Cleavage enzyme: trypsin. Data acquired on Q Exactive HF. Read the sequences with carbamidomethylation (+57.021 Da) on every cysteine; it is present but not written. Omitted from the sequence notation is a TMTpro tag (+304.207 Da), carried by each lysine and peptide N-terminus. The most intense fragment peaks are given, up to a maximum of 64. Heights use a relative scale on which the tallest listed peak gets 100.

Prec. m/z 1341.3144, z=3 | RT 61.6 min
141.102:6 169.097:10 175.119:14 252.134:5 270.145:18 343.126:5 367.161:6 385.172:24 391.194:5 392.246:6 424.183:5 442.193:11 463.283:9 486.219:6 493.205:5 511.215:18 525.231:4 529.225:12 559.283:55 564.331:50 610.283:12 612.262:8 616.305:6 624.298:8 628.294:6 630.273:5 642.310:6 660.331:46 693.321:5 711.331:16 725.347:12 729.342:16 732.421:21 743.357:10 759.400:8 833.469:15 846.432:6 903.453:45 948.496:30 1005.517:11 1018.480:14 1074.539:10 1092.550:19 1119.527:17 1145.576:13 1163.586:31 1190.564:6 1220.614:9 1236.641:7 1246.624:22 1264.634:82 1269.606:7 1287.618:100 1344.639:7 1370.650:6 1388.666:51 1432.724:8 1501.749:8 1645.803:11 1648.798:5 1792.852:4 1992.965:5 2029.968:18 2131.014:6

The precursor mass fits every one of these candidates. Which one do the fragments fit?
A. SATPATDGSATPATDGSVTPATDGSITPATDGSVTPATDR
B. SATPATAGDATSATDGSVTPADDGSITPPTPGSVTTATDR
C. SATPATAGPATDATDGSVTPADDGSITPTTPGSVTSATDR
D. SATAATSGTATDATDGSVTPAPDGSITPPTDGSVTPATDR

Answer: A

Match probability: 0.99
Peak identities: int(PA-CO) 141.102, int(PA) 169.097, y(1) 175.119, int(ATP-H2O) 252.134, int(ATP) 270.145, int(PATD) 385.172, y(3) 391.194, b(1) 392.246, int(PATDG) 442.193, b(2) 463.283, int(PATDGS) 529.225, y(5) 559.283, b(3) 564.331, y(6) 660.331, b(5) 732.421, y(7) 759.400, b(6) 833.469, y(8) 846.432, y(9) 903.453, b(7) 948.496, b(8) 1005.517, y(10) 1018.480, b(9)-H2O 1074.539, b(9) 1092.550, y(11) 1119.527, b(10)-H2O 1145.576, b(10) 1163.586, y(12) 1190.564, a(11) 1236.641, b(11)-H2O 1246.624, b(11) 1264.634, y(13)-H2O 1269.606, y(13) 1287.618, y(14)-H2O 1370.650, y(14) 1388.666, b(13) 1432.724, y(15) 1501.749, y(17) 1645.803, b(15) 1648.798, b(17) 1792.852, b(19) 1992.965, y(21) 2029.968, y(22) 2131.014